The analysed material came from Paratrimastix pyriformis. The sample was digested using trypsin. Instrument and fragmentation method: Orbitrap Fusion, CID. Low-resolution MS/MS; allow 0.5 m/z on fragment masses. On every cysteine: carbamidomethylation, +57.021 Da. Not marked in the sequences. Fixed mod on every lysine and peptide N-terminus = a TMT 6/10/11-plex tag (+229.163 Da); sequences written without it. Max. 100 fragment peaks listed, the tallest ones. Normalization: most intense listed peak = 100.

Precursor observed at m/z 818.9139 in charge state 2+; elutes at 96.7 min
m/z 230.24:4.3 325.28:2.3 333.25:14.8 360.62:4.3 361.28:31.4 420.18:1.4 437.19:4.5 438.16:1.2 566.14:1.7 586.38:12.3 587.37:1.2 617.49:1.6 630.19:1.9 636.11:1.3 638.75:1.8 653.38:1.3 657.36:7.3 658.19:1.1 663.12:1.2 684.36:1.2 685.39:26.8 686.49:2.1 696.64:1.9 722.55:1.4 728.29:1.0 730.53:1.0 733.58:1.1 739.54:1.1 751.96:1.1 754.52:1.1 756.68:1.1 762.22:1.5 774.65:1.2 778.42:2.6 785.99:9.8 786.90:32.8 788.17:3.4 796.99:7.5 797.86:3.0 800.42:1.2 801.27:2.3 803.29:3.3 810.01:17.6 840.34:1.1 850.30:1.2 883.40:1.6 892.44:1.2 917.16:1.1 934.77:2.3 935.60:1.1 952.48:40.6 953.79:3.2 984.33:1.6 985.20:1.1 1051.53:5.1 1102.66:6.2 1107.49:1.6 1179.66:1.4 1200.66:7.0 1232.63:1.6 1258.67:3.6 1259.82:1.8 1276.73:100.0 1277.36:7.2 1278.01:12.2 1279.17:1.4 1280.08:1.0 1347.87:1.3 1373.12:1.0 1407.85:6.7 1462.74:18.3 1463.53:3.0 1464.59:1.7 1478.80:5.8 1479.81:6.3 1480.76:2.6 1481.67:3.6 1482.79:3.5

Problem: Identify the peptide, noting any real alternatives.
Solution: {"MPQVPTTSEFDR": "firm"}

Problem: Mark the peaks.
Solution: {"a1": 333.25, "b1": 361.28, "y3": 437.19, "y3 13C": 438.16, "b3": 586.38, "b3 13C": 587.37, "a4": 657.36, "b4": 685.39, "b4 13C": 686.49, "prec-H2O^2+": 810.01, "y8": 952.48, "y9": 1051.53, "b9": 1200.66, "y11-H2O": 1258.67, "y11-H2O 13C": 1259.82, "y11": 1276.73, "b11": 1462.74}

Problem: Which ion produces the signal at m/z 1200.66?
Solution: The peak at m/z 1200.66 is assigned to b9, which represents the first 9 residues (MPQVPTTSE), charge 1+.

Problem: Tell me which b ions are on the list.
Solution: b1, b3, b4, b9 and b11.

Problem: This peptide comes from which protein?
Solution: Transmembrane CLPTM1 family protein (PAPYR_3652, A0ABQ8UM54), residues 59 to 70.